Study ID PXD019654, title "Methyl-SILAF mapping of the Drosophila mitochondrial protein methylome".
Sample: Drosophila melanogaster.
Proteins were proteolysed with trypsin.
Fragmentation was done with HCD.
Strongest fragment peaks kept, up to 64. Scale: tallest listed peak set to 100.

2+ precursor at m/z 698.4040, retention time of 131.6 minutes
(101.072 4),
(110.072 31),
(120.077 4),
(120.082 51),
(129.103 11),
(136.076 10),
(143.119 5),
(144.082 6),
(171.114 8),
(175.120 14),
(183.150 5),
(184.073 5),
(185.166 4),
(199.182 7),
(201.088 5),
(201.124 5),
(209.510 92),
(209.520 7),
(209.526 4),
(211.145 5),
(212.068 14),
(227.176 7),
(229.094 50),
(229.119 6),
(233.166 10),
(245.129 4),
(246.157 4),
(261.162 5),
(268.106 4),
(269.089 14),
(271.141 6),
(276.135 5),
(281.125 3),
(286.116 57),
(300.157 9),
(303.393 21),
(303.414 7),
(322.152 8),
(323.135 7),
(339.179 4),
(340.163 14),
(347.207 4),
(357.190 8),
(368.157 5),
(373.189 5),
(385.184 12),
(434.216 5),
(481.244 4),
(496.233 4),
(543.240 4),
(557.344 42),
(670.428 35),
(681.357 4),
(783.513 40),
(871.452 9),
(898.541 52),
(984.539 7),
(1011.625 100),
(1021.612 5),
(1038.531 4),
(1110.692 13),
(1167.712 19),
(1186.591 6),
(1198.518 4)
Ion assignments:
mz,ion
175.120,y1 +R
347.207,y3 +AT
557.344,y5 +PL
670.428,y6 +L
783.513,y7 +I
898.541,y8 +D
1011.625,y9 +L
1110.692,y10 +V
1167.712,y11 +G
229.094,b2 +NN
286.116,b3 +G
385.184,b4 +V
212.068,b2-17
268.106,b3-18
269.089,b3-17
368.157,b4-17
481.244,b5-17
357.190,a4
183.150,int. LP-28
199.182,int. IL-28
201.124,int. LD-28
211.145,int. LP
227.176,int. IL
229.119,int. LD
271.141,int. NGV
Rank 1: NNGVLDILPLATR [0.99]
Mods: none | Formula: C61H106N18O19 | Calculated mass: 1394.7882 Da | Mass error: +3.8 ppm | Cleavages seen: 9 of 12 | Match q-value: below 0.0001 | Protein match: Mitochondrial ribosome-associated GTPase 1 (CG17141, Q9VCU5) | Order taken from the database: P9-L10, A11-T12